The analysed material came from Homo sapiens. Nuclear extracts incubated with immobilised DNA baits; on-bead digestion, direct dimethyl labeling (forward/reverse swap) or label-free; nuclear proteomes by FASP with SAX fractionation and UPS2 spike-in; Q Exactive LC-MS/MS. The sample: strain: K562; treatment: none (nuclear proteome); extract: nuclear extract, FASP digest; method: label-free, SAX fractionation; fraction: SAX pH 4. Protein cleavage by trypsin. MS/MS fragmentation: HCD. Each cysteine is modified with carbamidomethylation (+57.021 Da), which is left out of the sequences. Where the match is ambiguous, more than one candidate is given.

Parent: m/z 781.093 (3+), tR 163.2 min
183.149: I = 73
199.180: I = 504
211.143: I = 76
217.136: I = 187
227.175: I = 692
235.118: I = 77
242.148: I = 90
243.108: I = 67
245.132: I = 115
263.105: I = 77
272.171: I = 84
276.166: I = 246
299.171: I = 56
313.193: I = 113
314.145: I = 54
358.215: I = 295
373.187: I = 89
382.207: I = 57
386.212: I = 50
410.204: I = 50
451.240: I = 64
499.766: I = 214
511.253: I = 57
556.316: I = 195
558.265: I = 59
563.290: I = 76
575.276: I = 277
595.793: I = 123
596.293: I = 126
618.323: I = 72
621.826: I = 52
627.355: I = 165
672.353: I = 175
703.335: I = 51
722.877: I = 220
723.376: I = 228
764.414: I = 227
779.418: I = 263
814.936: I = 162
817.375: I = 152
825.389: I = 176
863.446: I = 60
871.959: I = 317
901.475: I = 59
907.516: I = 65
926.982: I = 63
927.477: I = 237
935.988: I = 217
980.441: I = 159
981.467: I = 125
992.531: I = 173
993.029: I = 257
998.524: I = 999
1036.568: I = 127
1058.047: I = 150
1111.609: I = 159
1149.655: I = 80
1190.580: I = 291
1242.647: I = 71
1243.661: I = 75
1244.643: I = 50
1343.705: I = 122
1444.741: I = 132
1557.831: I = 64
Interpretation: LLMLQNALTTMLPHHAGLNPR (confidence 0.99)
Calculated monoisotopic mass: 2340.2559 Da
Source protein: Cleavage and polyadenylation specificity factor subunit 1 (CPSF1, Q10570)
Organism: Homo sapiens
Measured neutral mass: 2340.257 Da
Fragment ions:
mz,ion
183.149,int. LP-CO
199.180,a2+
211.143,int. LP
217.136,int. LM-CO
227.175,b2+
235.118,int. PH
242.148,int. LQ
243.108,int. QN
245.132,int. LM
272.171,y2+
299.171,int. NAL
314.145,int. QNA
358.215,b3+
373.187,int. MLQ
382.207,int. GLNP
386.212,y3+
451.240,y8++
499.766,y9++
556.316,y5+
621.826,y11++
627.355,y6+
672.353,y12++
722.877,y13++
723.376,y13++ M+1
764.414,y7+
779.418,y14++
814.936,y15++
863.446,y16-NH3++
871.959,y16++
901.475,y8+
926.982,y17-H2O++
927.477,y17-NH3++
935.988,y17++
992.531,y18++
993.029,y18++ M+1
998.524,y9+
1058.047,y19++
1111.609,y10+
1242.647,y11+
1243.661,y11+ M+1
1343.705,y12+
1444.741,y13+
1557.831,y14+